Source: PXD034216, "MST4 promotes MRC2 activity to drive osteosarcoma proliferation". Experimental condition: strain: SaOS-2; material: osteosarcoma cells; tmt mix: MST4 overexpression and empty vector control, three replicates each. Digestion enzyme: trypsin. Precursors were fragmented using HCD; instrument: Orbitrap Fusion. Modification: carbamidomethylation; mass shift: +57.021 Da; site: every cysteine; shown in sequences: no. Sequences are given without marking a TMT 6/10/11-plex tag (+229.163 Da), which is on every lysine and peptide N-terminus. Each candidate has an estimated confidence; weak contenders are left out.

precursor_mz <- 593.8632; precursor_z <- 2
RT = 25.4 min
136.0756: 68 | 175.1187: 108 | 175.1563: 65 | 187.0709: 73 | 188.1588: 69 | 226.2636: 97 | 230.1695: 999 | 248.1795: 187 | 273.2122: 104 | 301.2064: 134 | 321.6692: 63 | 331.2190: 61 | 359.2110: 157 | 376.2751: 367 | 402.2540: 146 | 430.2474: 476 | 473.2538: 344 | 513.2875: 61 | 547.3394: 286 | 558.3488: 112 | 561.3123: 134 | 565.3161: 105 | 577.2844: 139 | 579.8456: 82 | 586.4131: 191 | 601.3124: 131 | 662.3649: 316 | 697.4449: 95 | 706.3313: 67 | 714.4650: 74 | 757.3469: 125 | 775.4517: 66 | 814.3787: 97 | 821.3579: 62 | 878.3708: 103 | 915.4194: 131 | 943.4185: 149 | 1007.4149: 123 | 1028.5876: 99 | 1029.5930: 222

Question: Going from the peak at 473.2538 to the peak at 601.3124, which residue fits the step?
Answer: That is a gap of 128.0586, so it matches glutamine (Q) (residue mass 128.0586).

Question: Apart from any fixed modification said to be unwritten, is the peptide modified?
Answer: Nope.

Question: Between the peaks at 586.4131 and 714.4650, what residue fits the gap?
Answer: It works out to 128.0519, which fits glutamine (Q) (residue mass 128.0586).

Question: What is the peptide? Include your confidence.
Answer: AGDQPLK [strong, 90%]

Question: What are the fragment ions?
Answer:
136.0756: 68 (?) | 175.1187: 108 (?) | 175.1563: 65 (?) | 187.0709: 73 (?) | 188.1588: 69 (?) | 226.2636: 97 (?) | 230.1695: 999 (cleaved tag) | 248.1795: 187 (?) | 273.2122: 104 (a1) | 301.2064: 134 (b1) | 321.6692: 63 (?) | 331.2190: 61 (?) | 359.2110: 157 (?) | 376.2751: 367 (y1) | 402.2540: 146 (?) | 430.2474: 476 (?) | 473.2538: 344 (b3) | 513.2875: 61 (?) | 547.3394: 286 (?) | 558.3488: 112 (?) | 561.3123: 134 (?) | 565.3161: 105 (?) | 577.2844: 139 (?) | 579.8456: 82 (?) | 586.4131: 191 (y3) | 601.3124: 131 (b4) | 662.3649: 316 (?) | 697.4449: 95 (y4-17) | 706.3313: 67 (?) | 714.4650: 74 (y4) | 757.3469: 125 (?) | 775.4517: 66 (?) | 814.3787: 97 (?) | 821.3579: 62 (?) | 878.3708: 103 (?) | 915.4194: 131 (?) | 943.4185: 149 (?) | 1007.4149: 123 (?) | 1028.5876: 99 (?) | 1029.5930: 222 (?)